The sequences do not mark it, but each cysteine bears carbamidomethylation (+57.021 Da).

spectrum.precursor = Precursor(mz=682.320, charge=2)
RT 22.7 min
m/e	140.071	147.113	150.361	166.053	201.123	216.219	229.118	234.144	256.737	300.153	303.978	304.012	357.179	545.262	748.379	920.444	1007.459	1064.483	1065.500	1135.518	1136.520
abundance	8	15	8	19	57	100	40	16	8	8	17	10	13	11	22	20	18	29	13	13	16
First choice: DIAGSGDGTQEVSK
Estimated probability: 0.99
Lower-ranked matches: none
PTMs: none
Calculated monoisotopic mass: 1362.6263 Da
Share of listed intensity explained: 58%
Cleavages seen: 7 of 13
Order not fixed by the main ion series: D1-I2, G6-D7, G8-V12
Matched peaks: 147.113: y(1), 201.123: a(2), 229.118: b(2), 234.144: y(2), 300.153: b(3), 357.179: b(4), 748.379: y(7), 920.444: y(9), 1007.459: y(10), 1064.483: y(11), 1135.518: y(12), 1136.520: y(12) M+1

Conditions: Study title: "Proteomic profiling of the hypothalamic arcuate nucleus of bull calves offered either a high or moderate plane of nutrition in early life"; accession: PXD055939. The sample under study is from Bos taurus. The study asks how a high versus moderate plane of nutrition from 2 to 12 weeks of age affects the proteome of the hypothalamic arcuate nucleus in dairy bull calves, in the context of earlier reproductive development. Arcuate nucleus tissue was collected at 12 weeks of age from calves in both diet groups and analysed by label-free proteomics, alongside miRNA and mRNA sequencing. Recorded for this sample: material: hypothalamic arcuate nucleus. Proteolysis: trypsin. Setup: Q Exactive HF, HCD.